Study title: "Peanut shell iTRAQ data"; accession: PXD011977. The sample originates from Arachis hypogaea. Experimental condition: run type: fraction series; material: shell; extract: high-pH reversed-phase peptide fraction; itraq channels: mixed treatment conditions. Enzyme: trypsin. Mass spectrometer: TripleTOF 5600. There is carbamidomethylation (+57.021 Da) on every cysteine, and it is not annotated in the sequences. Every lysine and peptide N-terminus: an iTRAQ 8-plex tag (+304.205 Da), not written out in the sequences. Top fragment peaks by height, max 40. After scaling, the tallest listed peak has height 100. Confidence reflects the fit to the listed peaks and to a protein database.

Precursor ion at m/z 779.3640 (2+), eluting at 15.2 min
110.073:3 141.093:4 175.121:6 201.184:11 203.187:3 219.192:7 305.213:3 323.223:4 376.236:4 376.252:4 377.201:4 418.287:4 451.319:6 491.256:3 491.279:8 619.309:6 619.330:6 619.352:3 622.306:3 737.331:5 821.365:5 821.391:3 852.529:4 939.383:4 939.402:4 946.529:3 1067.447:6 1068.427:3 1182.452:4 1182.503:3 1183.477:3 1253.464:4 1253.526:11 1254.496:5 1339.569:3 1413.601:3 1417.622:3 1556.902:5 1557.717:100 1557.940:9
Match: ADMDSDLEMAR
ID confidence: 0.99
Mods: only the fixed ones | Molecular formula: C55[13C]7H104N17[15N]O24S2 | Calculated monoisotopic mass: 1556.7117 Da | Backbone bonds with an ion: 7 of 10 | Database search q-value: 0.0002 | Observed mass: 1556.713 Da
Fragment assignments:
| m/z | ion |
|---|---|
| 491.279 | b2 |
| 619.330 | y5 |
| 1067.447 | y9 |
| 175.121 | y1 |
| 737.331 | b4 |
| 377.201 | y3 |
| 376.252 | b1 |
| 939.402 | b6 |
| 622.306 | b3 |
| 305.213 | cleaved tag |
| 821.391 | y7 |
| 1182.503 | y10 |